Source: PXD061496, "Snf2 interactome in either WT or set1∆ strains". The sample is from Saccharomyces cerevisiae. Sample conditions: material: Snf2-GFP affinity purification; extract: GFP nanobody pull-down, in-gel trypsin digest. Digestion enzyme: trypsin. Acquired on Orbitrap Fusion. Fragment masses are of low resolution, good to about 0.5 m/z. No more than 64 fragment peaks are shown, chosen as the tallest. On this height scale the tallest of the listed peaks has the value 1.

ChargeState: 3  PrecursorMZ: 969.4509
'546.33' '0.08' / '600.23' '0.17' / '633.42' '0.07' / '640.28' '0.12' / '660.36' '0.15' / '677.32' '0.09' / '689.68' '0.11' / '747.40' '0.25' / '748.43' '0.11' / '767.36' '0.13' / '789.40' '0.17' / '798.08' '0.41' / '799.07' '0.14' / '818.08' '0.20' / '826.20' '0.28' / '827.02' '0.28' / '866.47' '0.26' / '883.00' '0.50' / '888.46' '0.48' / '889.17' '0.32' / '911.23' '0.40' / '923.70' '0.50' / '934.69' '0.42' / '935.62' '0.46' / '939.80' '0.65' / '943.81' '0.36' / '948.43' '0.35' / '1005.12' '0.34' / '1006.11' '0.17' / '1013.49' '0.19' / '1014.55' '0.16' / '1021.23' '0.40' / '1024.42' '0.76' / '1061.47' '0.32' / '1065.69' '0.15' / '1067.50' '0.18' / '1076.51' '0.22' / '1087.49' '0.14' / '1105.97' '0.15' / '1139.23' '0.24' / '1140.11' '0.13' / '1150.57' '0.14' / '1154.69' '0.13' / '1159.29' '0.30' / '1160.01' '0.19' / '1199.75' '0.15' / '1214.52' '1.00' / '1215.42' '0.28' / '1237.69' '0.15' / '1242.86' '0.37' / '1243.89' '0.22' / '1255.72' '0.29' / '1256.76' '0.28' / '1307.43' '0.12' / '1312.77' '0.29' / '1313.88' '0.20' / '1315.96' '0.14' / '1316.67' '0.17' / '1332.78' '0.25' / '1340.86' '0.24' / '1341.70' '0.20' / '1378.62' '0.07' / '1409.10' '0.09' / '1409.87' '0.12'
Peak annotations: 798.08 -> y15++, 1021.23 -> y18++, 948.43 -> y9, 1312.77 -> b11, 866.47 -> b8, 747.40 -> y7, 1340.86 -> y24++, 1313.88 -> b11 13C, 1013.49 -> b9, 660.36 -> y6, 1199.75 -> b10, 1150.57 -> y11, 767.36 -> b7, 689.68 -> y13++, 748.43 -> y7 13C, 546.33 -> y5, 1378.62 -> y13
Hits:
#1 ILPLSNEVFE[Carbamidomethyl]ISENNSDSNSNNNGNK, 0.30
#2 ILPLSNEVFEISE[Carbamidomethyl]NNSDSNSNNNGNK, 0.10
#3 another sequence or form, 0.60
These differ only in where the modification sits.